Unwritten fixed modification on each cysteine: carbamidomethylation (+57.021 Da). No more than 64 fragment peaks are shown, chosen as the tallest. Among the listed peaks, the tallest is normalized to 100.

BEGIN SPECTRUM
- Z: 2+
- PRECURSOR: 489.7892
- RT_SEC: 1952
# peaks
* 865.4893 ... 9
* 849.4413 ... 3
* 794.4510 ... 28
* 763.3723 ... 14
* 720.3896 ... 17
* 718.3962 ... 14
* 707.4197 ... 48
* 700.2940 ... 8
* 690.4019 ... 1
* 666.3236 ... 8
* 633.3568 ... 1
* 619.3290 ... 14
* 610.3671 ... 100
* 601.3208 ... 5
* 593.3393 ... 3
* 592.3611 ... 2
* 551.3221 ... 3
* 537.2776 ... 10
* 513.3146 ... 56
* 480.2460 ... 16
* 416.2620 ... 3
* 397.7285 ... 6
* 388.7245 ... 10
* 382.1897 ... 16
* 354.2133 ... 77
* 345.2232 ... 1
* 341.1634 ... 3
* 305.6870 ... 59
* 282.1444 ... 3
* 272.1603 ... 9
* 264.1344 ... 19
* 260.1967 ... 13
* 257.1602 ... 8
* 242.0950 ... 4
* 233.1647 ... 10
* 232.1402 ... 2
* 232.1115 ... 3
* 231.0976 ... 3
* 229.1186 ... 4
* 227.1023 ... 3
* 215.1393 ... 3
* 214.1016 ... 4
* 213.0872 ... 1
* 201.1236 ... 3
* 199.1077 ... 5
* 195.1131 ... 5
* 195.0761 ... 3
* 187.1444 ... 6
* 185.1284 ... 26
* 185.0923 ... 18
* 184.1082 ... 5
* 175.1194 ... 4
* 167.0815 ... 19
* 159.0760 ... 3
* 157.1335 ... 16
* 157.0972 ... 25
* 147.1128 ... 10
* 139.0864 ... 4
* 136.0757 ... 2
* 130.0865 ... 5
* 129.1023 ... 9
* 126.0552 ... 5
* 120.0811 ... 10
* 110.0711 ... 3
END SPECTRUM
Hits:
1) LASPPPALGR (confidence 0.99)
Modifications: none; Mass error: -2.0 ppm; Explained intensity: 69%; Backbone bonds with an ion: 9 of 9; Species: Homo sapiens; Precursor neutral mass: 977.564 Da; Residues the ladder does not order: none
Identified fragments:
m/z 175.1194: y1+
m/z 232.1402: y2+
m/z 345.2232: y3+
m/z 416.2620: y4+
m/z 513.3146: y5+
m/z 257.1602: y5++
m/z 610.3671: y6+
m/z 305.6870: y6++
m/z 707.4197: y7+
m/z 354.2133: y7++
m/z 794.4510: y8+
m/z 397.7285: y8++
m/z 865.4893: y9+
m/z 185.1284: b2+
m/z 272.1603: b3+
m/z 593.3393: y6-NH3+
m/z 388.7245: y8-H2O++
m/z 157.1335: a2+
m/z 157.0972: SP-CO internal
m/z 159.0760: AS internal
m/z 167.0815: SP-H2O internal
m/z 185.0923: SP internal
m/z 195.1131: PP internal
m/z 264.1344: SPP-H2O internal
m/z 282.1444: SPP internal

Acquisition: The sample material stems from Homo sapiens. Fragmentation was done with HCD.